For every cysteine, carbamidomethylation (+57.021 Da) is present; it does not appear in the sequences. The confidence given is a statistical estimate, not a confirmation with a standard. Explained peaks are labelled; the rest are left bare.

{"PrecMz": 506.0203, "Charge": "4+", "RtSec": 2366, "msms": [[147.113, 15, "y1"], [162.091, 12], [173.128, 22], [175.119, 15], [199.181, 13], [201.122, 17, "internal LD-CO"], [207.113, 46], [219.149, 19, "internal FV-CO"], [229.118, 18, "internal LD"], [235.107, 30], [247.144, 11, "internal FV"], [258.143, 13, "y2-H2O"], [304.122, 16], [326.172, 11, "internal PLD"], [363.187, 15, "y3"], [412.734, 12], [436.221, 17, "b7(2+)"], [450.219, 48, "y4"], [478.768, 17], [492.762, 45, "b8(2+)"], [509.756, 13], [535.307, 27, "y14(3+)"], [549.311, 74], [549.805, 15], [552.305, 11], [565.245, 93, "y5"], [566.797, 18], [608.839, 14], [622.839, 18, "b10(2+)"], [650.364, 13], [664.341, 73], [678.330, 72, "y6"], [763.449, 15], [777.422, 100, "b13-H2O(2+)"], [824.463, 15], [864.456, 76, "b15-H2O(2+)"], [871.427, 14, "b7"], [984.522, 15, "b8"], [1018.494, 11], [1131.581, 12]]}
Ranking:
1. KCEKPLDIIFVLDSSEK: high
PTMs: only the fixed ones | Monoisotopic mass: 2020.0551 Da | Measured neutral mass: 2020.052 Da | Residues the ladder does not order: K1-E3, K4-D7, I9-F10, S15-E16

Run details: Material from Pocillopora acuta was analysed. Proteolytic enzyme: trypsin. Instrument: Q Exactive HF; fragmentation: HCD.